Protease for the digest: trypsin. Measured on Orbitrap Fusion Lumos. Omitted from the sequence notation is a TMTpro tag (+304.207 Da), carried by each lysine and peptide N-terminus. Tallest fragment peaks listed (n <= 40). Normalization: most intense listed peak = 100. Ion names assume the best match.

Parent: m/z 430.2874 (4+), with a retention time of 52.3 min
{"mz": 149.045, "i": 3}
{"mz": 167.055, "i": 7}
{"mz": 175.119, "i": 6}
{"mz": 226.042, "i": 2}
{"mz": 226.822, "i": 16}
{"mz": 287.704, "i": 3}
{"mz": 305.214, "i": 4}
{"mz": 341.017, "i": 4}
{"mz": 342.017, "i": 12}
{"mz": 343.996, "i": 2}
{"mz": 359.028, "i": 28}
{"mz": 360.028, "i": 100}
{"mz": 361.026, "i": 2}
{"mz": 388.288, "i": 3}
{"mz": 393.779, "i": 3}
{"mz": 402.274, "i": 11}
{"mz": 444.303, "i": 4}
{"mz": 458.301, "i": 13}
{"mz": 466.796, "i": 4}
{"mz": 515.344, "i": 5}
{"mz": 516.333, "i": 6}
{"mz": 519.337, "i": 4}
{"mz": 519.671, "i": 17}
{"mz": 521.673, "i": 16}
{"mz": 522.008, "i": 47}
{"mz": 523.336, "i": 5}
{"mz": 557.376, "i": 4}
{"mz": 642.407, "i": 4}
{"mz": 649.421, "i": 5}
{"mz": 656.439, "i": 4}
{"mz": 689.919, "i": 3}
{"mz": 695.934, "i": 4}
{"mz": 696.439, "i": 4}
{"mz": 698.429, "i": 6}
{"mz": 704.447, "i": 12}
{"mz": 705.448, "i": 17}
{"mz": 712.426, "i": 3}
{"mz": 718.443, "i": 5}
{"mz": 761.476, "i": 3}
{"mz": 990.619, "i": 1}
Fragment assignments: y1 +R at 175.119, y4++ +PVK at 402.274, y5++ +E at 466.796, y6++ +I at 523.336, b2++ +IR at 287.704, b4++ +VI at 393.779, b5++ +E at 458.301, b8+++ +PVK at 515.344, y8-NH3++ at 642.407, b2-NH3 at 557.376, b3-NH3 at 656.439, tag ion at 305.214
Best hit: IRVIEPVKR
Probability correct: 99%
Close rivals: none found
Modified residues: only the fixed ones | Monoisotopic mass: 1717.1224 Da | Error: -1.1 ppm | Matched intensity: 16% | Bond coverage: 5 of 8 | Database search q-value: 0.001 | Precursor neutral mass: 1717.120 Da